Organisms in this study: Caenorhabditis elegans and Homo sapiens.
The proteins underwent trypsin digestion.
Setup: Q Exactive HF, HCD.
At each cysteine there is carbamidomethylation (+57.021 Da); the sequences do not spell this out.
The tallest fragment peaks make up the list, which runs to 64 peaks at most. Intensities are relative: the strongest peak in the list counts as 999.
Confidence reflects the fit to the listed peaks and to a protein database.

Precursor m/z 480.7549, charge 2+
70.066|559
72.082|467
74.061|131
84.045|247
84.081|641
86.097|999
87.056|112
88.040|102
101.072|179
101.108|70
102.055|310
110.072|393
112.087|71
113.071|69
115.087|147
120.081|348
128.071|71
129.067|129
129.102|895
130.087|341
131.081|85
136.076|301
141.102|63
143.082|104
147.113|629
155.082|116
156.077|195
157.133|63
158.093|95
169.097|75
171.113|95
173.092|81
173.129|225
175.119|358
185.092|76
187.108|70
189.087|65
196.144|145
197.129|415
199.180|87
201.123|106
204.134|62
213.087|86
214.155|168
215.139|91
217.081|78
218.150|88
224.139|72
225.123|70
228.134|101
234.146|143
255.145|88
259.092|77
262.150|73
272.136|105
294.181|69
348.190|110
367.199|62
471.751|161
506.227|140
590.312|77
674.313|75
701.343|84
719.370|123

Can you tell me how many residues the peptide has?
Residues: 8.

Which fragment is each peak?
- 147.113: y1
- 234.146: y2
- 348.190: y3
- 590.312: y5
- 719.370: y6
- 129.102: y1-H2O
- 130.087: y1-NH3
- 701.343: y6-H2O
- 224.139: b2-H2O
- 225.123: b2-NH3
- 101.072: a1
- 214.155: a2
- 471.751: precursor-H2O^2
- 84.045: Imm-E-H2O
- 84.081: Imm-K-NH3
- 86.097: Imm-L/I
- 87.056: Imm-N
- 101.108: Imm-K
- 102.055: Imm-E

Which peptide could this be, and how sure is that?
QIEELNSK
Match probability: 98%
Other possibilities: none found

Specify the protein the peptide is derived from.
Serine/threonine-protein kinase tousled-like 1 (tlk-1, P34314, Caenorhabditis elegans), residues 441 to 448.

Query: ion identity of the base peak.
The peak at m/z 86.097 is assigned to Imm-L/I, which represents the immonium ion of leucine or isoleucine.

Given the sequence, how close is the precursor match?
The calculated m/z comes out at 480.7535, for an error of +3.0 ppm.

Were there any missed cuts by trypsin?
No, none.